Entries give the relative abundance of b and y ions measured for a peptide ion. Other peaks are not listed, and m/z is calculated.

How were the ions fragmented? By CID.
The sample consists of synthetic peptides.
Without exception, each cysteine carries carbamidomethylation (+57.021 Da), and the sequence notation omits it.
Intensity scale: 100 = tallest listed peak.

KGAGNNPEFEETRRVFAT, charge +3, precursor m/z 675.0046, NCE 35
314.182|2 b4+;
425.748|7 y7++;
490.270|4 y8++;
542.268|2 b6+;
554.791|1 y9++;
587.262|5 b11++;
593.341|3 y5+;
628.325|12 y10++;
637.786|2 b12++;
639.321|6 b7+;
692.846|2 y11++;
741.373|8 y12++;
768.363|3 b8+;
798.394|7 y13++;
850.489|1 y7+;
855.416|5 y14++;
883.926|7 y15++;
915.432|2 b9+;
916.956|11 b16++;
919.445|19 y16++;
947.956|100 y17++;
952.474|4 b17++;
1173.517|1 b11+

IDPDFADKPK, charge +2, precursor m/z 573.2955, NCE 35
229.118|2 b2+;
244.166|2 y2+;
372.261|4 y3+;
459.240|100 y8++;
487.287|4 y4+;
500.243|3 b9++;
516.753|8 y9++;
558.325|9 y5+;
588.266|2 b5+;
659.304|2 b6+;
705.393|5 y6+;
774.330|4 b7+;
820.420|2 y7+;
917.473|7 y8+;
999.478|1 b9+

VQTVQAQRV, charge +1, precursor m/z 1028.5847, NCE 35
329.182|1 b3+;
473.283|2 y4+;
556.309|1 b5+;
601.342|2 y5+;
627.346|1 b6+;
700.410|3 y6+;
755.405|1 b7+;
801.458|1 y7+;
911.506|13 b8+;
929.516|100 y8+

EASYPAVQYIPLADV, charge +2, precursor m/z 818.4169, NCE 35
233.113|1 y2+;
304.150|2 y3+;
451.182|5 b4+;
514.287|98 y5+;
619.272|3 b6+;
627.371|17 y6+;
718.341|37 b7+;
790.435|31 y7+;
846.399|8 b8+;
918.493|63 y8+;
1009.463|11 b9+;
1017.562|6 y9+;
1122.547|100 b10+;
1185.651|25 y11+;
1332.683|5 b12+;
1348.715|1 y12+;
1403.721|7 b13+;
1518.747|1 b14+

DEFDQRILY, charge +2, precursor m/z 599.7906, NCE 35
182.081|13 y1+;
245.077|8 b2+;
295.165|17 y2+;
392.145|3 b3+;
396.170|1 b6++;
408.249|1 y3+;
452.712|14 b7++;
477.756|13 y7++;
507.172|10 b4+;
509.254|100 b8++;
542.277|5 y8++;
564.350|5 y4+;
635.231|2 b5+;
692.409|12 y5+;
791.332|7 b6+;
807.436|8 y6+;
904.416|33 b7+;
954.504|9 y7+;
1017.500|47 b8+

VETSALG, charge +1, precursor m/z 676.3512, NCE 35
229.118|1 b2+;
330.166|4 b3+;
417.198|2 b4+;
448.240|6 y5+;
488.235|39 b5+;
601.319|100 b6+

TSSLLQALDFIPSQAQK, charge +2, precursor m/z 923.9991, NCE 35
346.208|2 y3+;
474.267|2 y4+;
502.287|2 b5+;
561.299|2 y5+;
630.346|2 b6+;
658.352|100 y6+;
701.383|3 b7+;
729.901|1 y13++;
771.436|12 y7+;
814.467|5 b8+;
1033.531|17 y9+;
1076.562|12 b10+;
1146.615|11 y10+;
1189.646|42 b11+;
1217.652|8 y11+;
1345.711|5 y12+;
1501.790|3 b14+;
1572.827|2 b15+;
1700.885|2 b16+

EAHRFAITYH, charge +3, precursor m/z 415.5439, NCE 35
156.077|39 y1+;
169.577|8 b3++;
201.087|4 b2+;
267.140|10 y4++;
302.658|14 y5++;
319.140|14 y2+;
321.161|10 b5++;
338.146|10 b3+;
356.680|18 b6++;
376.192|12 y6++;
420.188|29 y3+;
454.243|100 y7++;
463.746|6 b8++;
494.247|4 b4+;
522.772|39 y8++;
533.272|100 y4+;
545.277|24 b9++;
558.291|4 y9++;
604.309|27 y5+;
751.377|8 y6+

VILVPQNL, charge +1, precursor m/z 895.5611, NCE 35
425.312|2 b4+;
471.256|100 y4+;
570.325|7 y5+;
650.424|2 b6+;
683.409|5 y6+;
764.466|4 b7+

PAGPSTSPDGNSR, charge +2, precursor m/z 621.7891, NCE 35
226.119|12 b3+;
262.151|4 y2+;
323.171|6 b4+;
366.667|2 y7++;
376.194|4 y3+;
410.203|6 b5+;
417.191|1 y8++;
433.215|57 y4+;
509.233|25 y10++;
511.251|11 b6+;
537.744|86 y11++;
548.242|9 y5+;
573.263|21 y12++;
598.283|17 b7+;
645.295|100 y6+;
732.327|63 y7+;
810.363|34 b9+;
833.375|26 y8+;
867.384|1 b10+;
920.407|15 y9+;
981.427|4 b11+;
1017.460|33 y10+;
1068.459|3 b12+;
1074.481|47 y11+;
1145.518|12 y12+

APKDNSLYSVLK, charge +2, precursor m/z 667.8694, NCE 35
260.197|4 y2+;
297.192|3 b3+;
359.265|2 y3+;
412.219|5 b4+;
446.297|7 y4+;
526.262|2 b5+;
583.824|100 y10++;
609.361|7 y5+;
613.294|2 b6+;
632.351|32 y11++;
722.445|4 y6+;
726.378|4 b7+;
809.477|5 y7+;
889.441|5 b8+;
923.520|13 y8+;
976.473|2 b9+;
1038.547|29 y9+;
1075.542|9 b10+;
1166.642|11 y10+;
1188.626|8 b11+

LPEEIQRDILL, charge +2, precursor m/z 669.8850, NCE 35
211.144|5 b2+;
245.186|11 y2+;
340.187|2 b3+;
469.229|7 b4+;
491.254|37 b8++;
547.796|100 b9++;
564.817|1 y9++;
582.313|7 b5+;
604.338|82 b10++;
613.343|36 y10++;
629.398|9 y5+;
710.372|4 b6+;
757.457|11 y6+;
866.473|5 b7+;
870.541|6 y7+;
981.500|15 b8+;
999.583|4 y8+;
1094.584|41 b9+;
1128.626|5 y9+;
1207.668|4 b10+